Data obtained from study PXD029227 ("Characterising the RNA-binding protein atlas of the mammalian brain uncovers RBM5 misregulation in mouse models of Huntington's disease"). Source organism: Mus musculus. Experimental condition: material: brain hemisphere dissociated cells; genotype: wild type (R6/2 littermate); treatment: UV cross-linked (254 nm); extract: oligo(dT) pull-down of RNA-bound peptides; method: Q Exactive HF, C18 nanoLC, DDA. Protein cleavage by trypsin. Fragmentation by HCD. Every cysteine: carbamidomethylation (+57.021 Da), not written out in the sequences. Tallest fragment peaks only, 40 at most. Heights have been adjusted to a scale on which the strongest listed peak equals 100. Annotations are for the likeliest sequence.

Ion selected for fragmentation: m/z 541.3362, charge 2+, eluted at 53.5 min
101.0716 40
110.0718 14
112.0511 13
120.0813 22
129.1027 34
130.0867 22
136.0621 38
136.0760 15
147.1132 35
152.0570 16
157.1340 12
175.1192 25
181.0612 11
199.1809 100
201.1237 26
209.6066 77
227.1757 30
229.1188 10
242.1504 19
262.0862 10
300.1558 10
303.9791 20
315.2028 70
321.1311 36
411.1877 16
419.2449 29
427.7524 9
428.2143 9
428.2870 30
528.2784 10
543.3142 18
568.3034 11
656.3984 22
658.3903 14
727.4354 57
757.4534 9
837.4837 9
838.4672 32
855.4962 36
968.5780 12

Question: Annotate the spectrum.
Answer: 101.0716 -> Q immonium | 129.1027 -> y1-H2O | 130.0867 -> y1-NH3 | 147.1132 -> y1 | 199.1809 -> a2 | 201.1237 -> y2-NH3 | 227.1757 -> b2 | 229.1188 -> internal LD | 242.1504 -> internal LQ | 300.1558 -> internal ALD | 315.2028 -> y3 | 419.2449 -> y8-H2O++ | 428.2143 -> internal QALD | 428.2870 -> y4 | 543.3142 -> y5 | 656.3984 -> y6 | 727.4354 -> y7 | 837.4837 -> y8-H2O | 838.4672 -> y8-NH3 | 855.4962 -> y8 | 968.5780 -> y9

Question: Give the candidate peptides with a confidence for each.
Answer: ILQALDLPAK 99%

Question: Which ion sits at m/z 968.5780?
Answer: m/z 968.5780 represents y9, namely the last 9 residues (LQALDLPAK), charge 1+.